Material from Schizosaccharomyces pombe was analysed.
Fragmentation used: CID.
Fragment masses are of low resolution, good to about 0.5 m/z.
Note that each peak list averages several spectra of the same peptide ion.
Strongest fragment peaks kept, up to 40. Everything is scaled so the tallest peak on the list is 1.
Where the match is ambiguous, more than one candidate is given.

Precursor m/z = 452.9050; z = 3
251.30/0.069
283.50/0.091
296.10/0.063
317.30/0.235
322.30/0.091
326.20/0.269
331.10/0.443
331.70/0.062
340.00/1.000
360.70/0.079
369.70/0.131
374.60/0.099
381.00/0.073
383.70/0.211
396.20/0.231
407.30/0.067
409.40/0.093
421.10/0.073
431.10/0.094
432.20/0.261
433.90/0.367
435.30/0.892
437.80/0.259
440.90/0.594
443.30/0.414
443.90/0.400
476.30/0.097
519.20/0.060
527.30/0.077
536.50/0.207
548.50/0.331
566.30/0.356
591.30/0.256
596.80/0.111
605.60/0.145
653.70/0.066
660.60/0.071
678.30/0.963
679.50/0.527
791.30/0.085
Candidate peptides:
- LHTLTISDEAEK (prob. 0.99)
Modifications: none
Monoisotopic mass: 1355.6933 Da
Share of listed intensity explained: 37%
Backbone bonds with an ion: 5 of 11
Taxon: Schizosaccharomyces pombe
Order not fixed by the main ion series: L1-H2, T3-T5, E9-K12
Matched peaks:
251.30 → b2
296.10 → y5 2+
340.00 → y6 2+ or b6 2+
383.70 → b7 2+
396.20 → y7 2+
437.80 → y8-H2O 2+
476.30 → y4
566.30 → b5
591.30 → y5
596.80 → b11-H2O 2+
678.30 → y6
791.30 → y7